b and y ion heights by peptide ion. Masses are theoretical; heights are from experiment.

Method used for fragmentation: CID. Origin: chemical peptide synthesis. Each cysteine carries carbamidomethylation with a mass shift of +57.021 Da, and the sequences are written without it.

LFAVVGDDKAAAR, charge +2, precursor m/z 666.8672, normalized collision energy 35
    261.160; I=19 <b2>
    316.180; I=1 <y6(2+)>
    317.193; I=3 <y3>
    332.197; I=31 <b3>
    388.230; I=6 <y4>
    402.204; I=4 <y8(2+)>
    431.265; I=20 <b4>
    451.738; I=18 <y9(2+)>
    501.272; I=25 <y10(2+)>
    516.325; I=18 <y5>
    530.334; I=7 <b5>
    536.791; I=61 <y11(2+)>
    587.355; I=2 <b6>
    610.325; I=21 <y12(2+)>
    631.352; I=14 <y6>
    702.382; I=3 <b7>
    746.379; I=14 <y7>
    803.401; I=100 <y8>
    817.409; I=4 <b8>
    902.469; I=86 <y9>
    1001.537; I=15 <y10>
    1016.541; I=2 <b10>
    1072.575; I=14 <y11>
    1087.578; I=2 <b11>
    1158.615; I=3 <b12>

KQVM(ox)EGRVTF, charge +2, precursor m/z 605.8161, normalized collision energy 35
    257.161; I=10 <b2>
    267.134; I=10 <y2>
    356.229; I=15 <b3>
    423.219; I=25 <b7(2+)>
    428.205; I=5 <y7(2+)>
    472.753; I=25 <b8(2+)>
    477.739; I=5 <y8(2+)>
    522.303; I=10 <y4>
    523.277; I=60 <b9(2+)>
    541.769; I=20 <y9(2+)>
    579.325; I=70 <y5>
    632.307; I=15 <b5>
    708.367; I=40 <y6>
    845.430; I=5 <b7>
    855.403; I=55 <y7>
    944.498; I=5 <b8>
    954.471; I=100 <y8>
    1082.530; I=65 <y9>

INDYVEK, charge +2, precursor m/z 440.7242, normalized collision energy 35
    147.113; I=26 <y1>
    228.134; I=20 <b2>
    269.647; I=2 <y4(2+)>
    276.155; I=18 <y2>
    327.161; I=2 <y5(2+)>
    343.161; I=20 <b3>
    375.224; I=12 <y3>
    384.182; I=69 <y6(2+)>
    506.225; I=5 <b4>
    538.287; I=94 <y4>
    605.293; I=30 <b5>
    653.314; I=90 <y5>
    734.336; I=12 <b6>
    767.357; I=100 <y6>

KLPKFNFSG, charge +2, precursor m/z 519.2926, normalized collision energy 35
    163.071; I=1 <y2>
    242.186; I=15 <b2>
    310.140; I=1 <y3>
    339.239; I=1 <b3>
    398.703; I=5 <y7(2+)>
    424.183; I=2 <y4>
    438.261; I=3 <b7(2+)>
    455.245; I=3 <y8(2+)>
    467.334; I=5 <b4>
    481.777; I=8 <b8(2+)>
    571.251; I=2 <y5>
    614.402; I=2 <b5>
    699.346; I=2 <y6>
    728.445; I=2 <b6>
    796.399; I=100 <y7>
    875.514; I=3 <b7>
    909.483; I=20 <y8>

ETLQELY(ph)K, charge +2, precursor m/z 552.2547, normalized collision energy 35
    231.098; I=4 <b2>
    344.182; I=4 <b3>
    380.667; I=17 <y5(2+)>
    390.142; I=100 <y2>
    437.210; I=48 <y6(2+)>
    472.240; I=8 <b4>
    487.733; I=7 <y7(2+)>
    503.227; I=83 <y3>
    601.283; I=7 <b5>
    632.269; I=88 <y4>
    714.367; I=6 <b6>
    760.328; I=34 <y5>
    873.412; I=20 <y6>
    957.396; I=7 <b7>
    974.459; I=5 <y7>

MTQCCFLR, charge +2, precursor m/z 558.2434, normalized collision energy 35
    175.119; I=17 <y1>
    233.095; I=18 <b2>
    288.203; I=18 <y2>
    298.155; I=2 <y4(2+)>
    361.154; I=6 <b3>
    378.170; I=6 <y5(2+)>
    435.271; I=19 <y3>
    442.199; I=100 <y6(2+)>
    492.723; I=60 <y7(2+)>
    521.185; I=16 <b4>
    595.302; I=43 <y4>
    681.215; I=4 <b5>
    755.333; I=97 <y5>
    828.284; I=6 <b6>
    883.391; I=94 <y6>
    941.368; I=24 <b7>
    984.439; I=24 <y7>

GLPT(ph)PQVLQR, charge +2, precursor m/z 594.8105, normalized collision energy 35
    303.178; I=1 <y2>
    416.262; I=3 <y3>
    449.180; I=1 <b4>
    461.231; I=11 <y7(2+)>
    509.758; I=100 <y8(2+)>
    515.330; I=1 <y4>
    546.232; I=20 <b5>
    566.300; I=4 <y9(2+)>
    740.441; I=5 <y6>
    1018.508; I=1 <y8>

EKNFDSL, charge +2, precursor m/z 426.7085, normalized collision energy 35
    132.102; I=76 <y1>
    219.134; I=100 <y2>
    258.145; I=5 <b2>
    260.132; I=8 <b4(2+)>
    317.645; I=3 <b5(2+)>
    334.161; I=45 <y3>
    361.161; I=45 <b6(2+)>
    362.187; I=34 <y6(2+)>
    372.188; I=5 <b3>
    481.229; I=18 <y4>
    519.256; I=8 <b4>
    595.272; I=39 <y5>
    634.283; I=18 <b5>
    721.315; I=29 <b6>
    723.367; I=13 <y6>

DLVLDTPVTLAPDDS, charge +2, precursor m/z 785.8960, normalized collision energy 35
    328.187; I=12 <b3>
    433.157; I=75 <y4>
    441.271; I=3 <b4>
    504.194; I=71 <y5>
    556.298; I=9 <b5>
    617.278; I=6 <y6>
    657.345; I=29 <b6>
    718.325; I=31 <y7>
    754.398; I=3 <b7>
    853.467; I=27 <b8>
    914.447; I=38 <y9>
    954.514; I=7 <b9>
    1015.494; I=19 <y10>
    1067.598; I=75 <b10>
    1130.521; I=5 <y11>
    1138.635; I=100 <b11>
    1243.605; I=8 <y12>

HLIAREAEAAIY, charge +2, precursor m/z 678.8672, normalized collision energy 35
    251.150; I=3 <b2>
    295.165; I=2 <y2>
    364.234; I=2 <b3>
    460.751; I=2 <b8(2+)>
    496.270; I=8 <b9(2+)>
    497.254; I=4 <y9(2+)>
    531.788; I=69 <b10(2+)>
    566.282; I=2 <y5>
    588.330; I=100 <b11(2+)>
    591.373; I=2 <b5>
    637.319; I=2 <y6>
    766.362; I=1 <y7>
    791.452; I=3 <b7>
    920.495; I=4 <b8>
    922.463; I=1 <y8>
    991.532; I=4 <b9>
    993.500; I=4 <y9>
    1062.569; I=15 <b10>
    1106.584; I=7 <y10>
    1175.653; I=1 <b11>

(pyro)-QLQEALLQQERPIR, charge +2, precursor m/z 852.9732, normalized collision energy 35
    353.182; I=51 <b3>
    385.256; I=44 <y3>
    463.762; I=8 <y7(2+)>
    482.225; I=63 <b4>
    520.304; I=6 <y8(2+)>
    541.357; I=41 <y4>
    553.262; I=91 <b5>
    576.846; I=6 <y9(2+)>
    612.365; I=100 <y10(2+)>
    666.346; I=36 <b6>
    670.399; I=4 <y5>
    676.886; I=9 <y11(2+)>
    740.915; I=5 <y12(2+)>
    765.917; I=2 <b13(2+)>
    779.430; I=12 <b7>
    798.458; I=6 <y6>
    926.517; I=6 <y7>
    1035.547; I=4 <b9>
    1039.601; I=5 <y8>
    1152.685; I=2 <y9>
    1164.589; I=8 <b10>
    1223.722; I=2 <y10>
    1320.691; I=36 <b11>
    1530.828; I=22 <b13>

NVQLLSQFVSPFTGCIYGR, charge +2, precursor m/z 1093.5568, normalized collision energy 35
    342.177; I=1 <b3>
    395.204; I=3 <y3>
    455.261; I=4 <b4>
    508.288; I=3 <y4>
    568.345; I=4 <b5>
    655.377; I=3 <b6>
    668.318; I=4 <y5>
    725.340; I=10 <y6>
    766.372; I=3 <y13(2+)>
    783.436; I=4 <b7>
    826.388; I=10 <y7>
    922.972; I=1 <y16(2+)>
    930.504; I=17 <b8>
    973.456; I=4 <y8>
    987.001; I=7 <y17(2+)>
    1029.573; I=47 <b9>
    1036.535; I=1 <y18(2+)>
    1070.509; I=67 <y9>
    1116.605; I=15 <b10>
    1157.541; I=100 <y10>
    1256.609; I=17 <y11>
    1360.726; I=4 <b12>
    1403.678; I=15 <y12>
    1461.774; I=4 <b13>
    1518.795; I=2 <b14>
    1531.736; I=4 <y13>
    1618.768; I=11 <y14>
    1678.826; I=1 <b15>
    1731.852; I=3 <y15>
    1791.910; I=2 <b16>
    1954.973; I=4 <b17>

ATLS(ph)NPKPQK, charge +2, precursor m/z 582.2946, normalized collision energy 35
    173.092; I=4 <b2>
    275.171; I=3 <y2>
    286.176; I=3 <b3>
    299.190; I=2 <y5(2+)>
    356.211; I=12 <y6(2+)>
    372.224; I=100 <y3>
    396.686; I=3 <b7(2+)>
    439.710; I=14 <y7(2+)>
    445.213; I=42 <b8(2+)>
    453.174; I=26 <b4>
    496.252; I=15 <y8(2+)>
    500.319; I=23 <y4>
    509.242; I=13 <b9(2+)>
    546.776; I=36 <y9(2+)>
    567.217; I=42 <b5>
    597.372; I=67 <y5>
    664.270; I=3 <b6>
    711.415; I=37 <y6>
    792.365; I=36 <b7>
    878.413; I=16 <y7>
    889.418; I=1 <b8>
    991.497; I=5 <y8>
    1017.477; I=22 <b9>